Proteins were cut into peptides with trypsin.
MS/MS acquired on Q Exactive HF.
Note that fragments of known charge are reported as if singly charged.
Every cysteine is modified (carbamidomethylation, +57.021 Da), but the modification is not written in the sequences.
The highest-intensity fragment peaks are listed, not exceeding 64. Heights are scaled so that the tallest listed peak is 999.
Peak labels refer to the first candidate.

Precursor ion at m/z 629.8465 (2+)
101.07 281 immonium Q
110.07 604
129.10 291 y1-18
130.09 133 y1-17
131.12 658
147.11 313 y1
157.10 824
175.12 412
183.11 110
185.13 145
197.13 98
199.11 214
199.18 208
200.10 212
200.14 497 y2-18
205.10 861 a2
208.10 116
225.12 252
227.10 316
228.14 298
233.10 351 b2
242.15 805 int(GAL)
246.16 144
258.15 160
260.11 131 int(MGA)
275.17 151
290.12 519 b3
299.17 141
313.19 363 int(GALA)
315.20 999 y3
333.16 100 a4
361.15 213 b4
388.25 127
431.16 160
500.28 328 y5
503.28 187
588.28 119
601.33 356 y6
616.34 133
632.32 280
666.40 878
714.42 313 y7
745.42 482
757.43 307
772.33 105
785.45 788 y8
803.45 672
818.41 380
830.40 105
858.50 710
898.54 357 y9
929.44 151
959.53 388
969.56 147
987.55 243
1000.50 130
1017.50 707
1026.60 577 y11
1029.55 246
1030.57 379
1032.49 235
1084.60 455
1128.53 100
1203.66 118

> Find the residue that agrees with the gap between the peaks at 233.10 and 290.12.
gap=57.02; residue=glycine (G); residue mass=57.02

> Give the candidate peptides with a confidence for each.
TMGALALTGQPAK (confidence 99%)

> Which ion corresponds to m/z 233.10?
The peak at m/z 233.10 belongs to b2, i.e. the first 2 residues (TM), charge 1+.

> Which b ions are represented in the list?
b2, b3 and b4.